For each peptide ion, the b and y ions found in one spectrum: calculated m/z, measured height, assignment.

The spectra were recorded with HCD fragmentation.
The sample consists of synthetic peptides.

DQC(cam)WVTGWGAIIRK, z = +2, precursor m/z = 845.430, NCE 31
147.113[0.04] = y1
244.093[0.37] = b2
303.214[0.12] = y2
404.123[0.70] = b3
416.298[0.10] = y3
501.298[0.03] = y9²⁺
529.382[0.08] = y4
590.203[0.14] = b4
600.419[0.06] = y5
643.872[0.03] = y11²⁺
657.441[0.32] = y6
689.271[0.08] = b5
723.887[0.18] = y12²⁺
787.917[0.13] = y13²⁺
790.319[0.03] = b6
843.520[0.14] = y7
847.340[0.01] = b7
900.541[0.54] = y8
1001.589[1.00] = y9
1033.420[0.02] = b8
1100.657[0.53] = y10
1286.737[0.27] = y11
1446.767[0.13] = y12

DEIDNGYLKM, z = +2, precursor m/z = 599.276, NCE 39
150.058[0.13] = y1
245.077[1.00] = b2
278.153[0.68] = y2
358.161[0.04] = b3
391.237[0.21] = y3
473.188[0.04] = b4
554.301[0.04] = y4
611.322[0.09] = y5
644.252[0.04] = b6
725.365[0.11] = y6
840.392[0.20] = y7
953.476[0.08] = y8

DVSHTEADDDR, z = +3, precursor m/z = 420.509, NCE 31
175.119[1.00] = y1
215.103[0.16] = b2
290.146[0.91] = y2
405.173[0.42] = y3
479.697[0.18] = y8²⁺
520.200[0.40] = y4
523.213[0.39] = y9²⁺
591.237[0.38] = y5
720.279[0.25] = y6
821.327[0.81] = y7

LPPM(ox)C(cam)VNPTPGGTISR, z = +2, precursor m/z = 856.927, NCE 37
175.119[0.14] = y1
211.144[0.17] = b2
262.151[0.05] = y2
308.197[0.03] = b3
375.235[0.02] = y3
476.283[0.01] = y4
533.304[0.02] = y5
590.326[0.03] = y6
687.378[0.53] = y7
714.331[0.02] = b6
751.858[0.06] = y14²⁺
788.426[0.08] = y8
800.385[0.34] = y15²⁺
828.374[0.01] = b7
885.479[1.00] = y9
999.522[0.54] = y10
1098.590[0.21] = y11
1258.621[0.22] = y12
1405.656[0.03] = y13
1502.709[0.11] = y14

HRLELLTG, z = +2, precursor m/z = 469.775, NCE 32
177.087[0.46] = y2
268.651[0.25] = b4²⁺
290.171[0.01] = y3
294.167[0.06] = b2
325.193[0.46] = b5²⁺
381.735[0.21] = b6²⁺
407.251[0.01] = b3
432.259[0.08] = b7²⁺
536.294[0.44] = b4
649.378[1.00] = b5
762.462[0.56] = b6
801.483[0.02] = y7

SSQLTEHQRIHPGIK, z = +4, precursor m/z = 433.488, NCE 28
147.113[0.29] = y1
175.071[0.41] = b2
207.639[0.27] = y4²⁺
260.197[0.10] = y2
303.130[0.05] = b3
317.218[0.07] = y3
362.549[0.12] = y9³⁺
405.563[0.05] = y10³⁺
410.761[0.05] = y7²⁺
414.271[0.51] = y4
416.214[0.05] = b4
439.246[0.54] = y11³⁺
474.791[0.20] = y8²⁺
476.941[0.80] = y12³⁺
517.262[0.10] = b5
519.627[0.10] = y13³⁺
543.320[0.46] = y9²⁺
548.637[0.22] = y14³⁺
607.841[0.37] = y10²⁺
658.365[1.00] = y11²⁺
714.907[0.61] = y12²⁺

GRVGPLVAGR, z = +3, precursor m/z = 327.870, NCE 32
175.119[0.47] = y1
214.130[0.12] = b2
232.140[0.22] = y2
234.140[0.13] = b5²⁺
290.682[0.01] = b6²⁺
303.178[1.00] = y3
313.198[0.05] = b3
370.220[0.69] = b4
402.246[0.58] = y4
404.245[0.01] = b9²⁺
467.272[0.06] = b5
515.330[0.09] = y5
580.357[0.42] = b6

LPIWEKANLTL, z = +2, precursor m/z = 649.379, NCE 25
132.102[0.05] = y1
211.144[0.34] = b2
233.150[0.28] = y2
324.228[0.19] = b3
346.234[0.02] = y3
476.766[0.03] = b8²⁺
510.307[0.10] = b4
531.314[0.01] = y5
533.308[0.12] = b9²⁺
544.311[0.08] = y9²⁺
583.832[0.46] = b10²⁺
592.837[1.00] = y10²⁺
639.350[0.11] = b5
659.409[0.08] = y6
767.445[0.02] = b6
788.451[0.18] = y7
838.482[0.04] = b7
952.525[0.10] = b8
974.531[0.49] = y8
1065.609[0.21] = b9
1087.615[0.28] = y9
1166.657[0.04] = b10
1184.667[0.06] = y10

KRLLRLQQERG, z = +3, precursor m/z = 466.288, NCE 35
232.140[0.25] = y2
285.203[0.10] = b2
334.240[0.25] = b5²⁺
361.183[0.16] = y3
390.782[0.09] = b6²⁺
454.811[0.12] = b7²⁺
489.242[0.31] = y4
500.288[0.23] = y8²⁺
518.841[0.19] = b8²⁺
556.830[1.00] = y9²⁺
583.362[0.48] = b9²⁺
617.300[0.26] = y5
730.384[0.18] = y6

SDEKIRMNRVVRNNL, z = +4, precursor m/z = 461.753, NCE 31
203.066[0.12] = b2
332.109[0.01] = b3
424.575[0.16] = y10³⁺
462.270[1.00] = y11³⁺
504.968[0.44] = y12³⁺
547.982[0.63] = y13³⁺
586.325[0.22] = y14³⁺

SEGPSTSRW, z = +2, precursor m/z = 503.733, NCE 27
205.097[0.03] = y1
217.082[0.44] = b2
274.103[0.12] = b3
361.198[0.02] = y2
367.185[0.40] = y6²⁺
395.696[0.49] = y7²⁺
448.230[0.12] = y3
460.217[0.02] = y8²⁺
549.278[0.14] = y4
636.310[0.24] = y5
733.363[0.26] = y6
790.384[1.00] = y7
802.369[0.03] = b8

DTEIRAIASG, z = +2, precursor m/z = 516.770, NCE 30
163.071[0.95] = y2
217.082[0.27] = b2
234.108[0.20] = y3
343.677[0.10] = b6²⁺
346.124[0.08] = b3
400.219[0.12] = b7²⁺
418.230[0.02] = y5
435.738[0.05] = b8²⁺
459.209[0.02] = b4
574.331[0.21] = y6
615.310[0.11] = b5
686.347[0.34] = b6
687.415[0.28] = y7
799.431[0.67] = b7
816.457[0.60] = y8
870.468[1.00] = b8
957.500[0.04] = b9

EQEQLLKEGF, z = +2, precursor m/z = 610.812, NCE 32
166.086[0.54] = y1
223.108[0.23] = y2
258.108[0.52] = b2
352.150[0.06] = y3
387.151[0.05] = b3
480.245[1.00] = y4
515.210[0.05] = b4
528.272[0.03] = b9²⁺
593.329[0.60] = y5
628.294[0.07] = b5
706.413[0.33] = y6
834.472[0.07] = y7
963.515[0.21] = y8
998.515[0.02] = b8
1055.537[0.03] = b9